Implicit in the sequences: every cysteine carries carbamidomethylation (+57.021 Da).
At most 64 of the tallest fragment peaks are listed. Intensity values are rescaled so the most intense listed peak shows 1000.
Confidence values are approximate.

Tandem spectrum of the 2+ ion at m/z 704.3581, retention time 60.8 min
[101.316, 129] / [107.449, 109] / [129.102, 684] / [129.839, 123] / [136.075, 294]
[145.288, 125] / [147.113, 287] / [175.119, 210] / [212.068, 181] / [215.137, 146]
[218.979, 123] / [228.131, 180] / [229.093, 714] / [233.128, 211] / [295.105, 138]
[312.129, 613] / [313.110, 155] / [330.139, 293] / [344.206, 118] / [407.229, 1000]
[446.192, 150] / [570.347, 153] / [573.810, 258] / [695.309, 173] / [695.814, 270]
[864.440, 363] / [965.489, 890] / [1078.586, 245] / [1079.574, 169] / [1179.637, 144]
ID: NNTITSEQIPYK
ID confidence: 0.99
PTMs: none
Calculated mass: 1406.7042 Da
Mass error: -1.8 ppm
Intensity explained: 69%
Bond coverage: 6 of 11
From protein: Permease (BATR1942_18390, A0ABN3ZFQ2)
Position in protein: 210-221
Observed mass: 1406.702 Da
Residues the ladder does not order: S6-I9, P10-Y11
Peak assignments: 407.229 = y3, 965.489 = y8, 229.093 = b2, 129.102 = y1-H2O, 312.129 = b3-H2O, 864.440 = y7, 136.075 = imm Y, 330.139 = b3, 147.113 = y1, 1078.586 = y9, 212.068 = b2-NH3, 313.110 = b3-NH3, 215.137 = int TI, 1179.637 = y10

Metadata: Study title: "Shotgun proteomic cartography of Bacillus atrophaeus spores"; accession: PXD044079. Origin (species): Bacillus atrophaeus ATCC 9372. Conditions of this sample: strain: ATCC 9372; material: spores; extract: SDS-PAGE single band, trypsin digest. Proteolysis: trypsin. The instrument in this experiment was Q Exactive HF.